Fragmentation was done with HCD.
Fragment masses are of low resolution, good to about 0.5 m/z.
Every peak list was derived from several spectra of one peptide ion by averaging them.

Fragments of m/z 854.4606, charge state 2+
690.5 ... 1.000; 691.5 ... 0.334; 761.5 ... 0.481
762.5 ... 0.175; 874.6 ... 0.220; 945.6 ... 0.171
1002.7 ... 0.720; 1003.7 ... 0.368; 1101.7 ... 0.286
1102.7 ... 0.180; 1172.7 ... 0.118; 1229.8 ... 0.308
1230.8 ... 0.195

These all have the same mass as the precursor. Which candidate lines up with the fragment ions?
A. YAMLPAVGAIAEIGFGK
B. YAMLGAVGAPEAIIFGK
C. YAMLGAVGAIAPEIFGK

Answer: C (YAMLGAVGAIAPEIFGK). Matches (b and y ions) = 2 for A, 6 for B and 8 for C.

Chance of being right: 0.99
Fragment annotation:
690.5 y6
691.5 y6 13C
761.5 y7
762.5 y7 13C
874.6 y8
945.6 y9
1002.7 y10
1003.7 y10 13C
1101.7 y11
1102.7 y11 13C
1172.7 y12
1229.8 y13
1230.8 y13 13C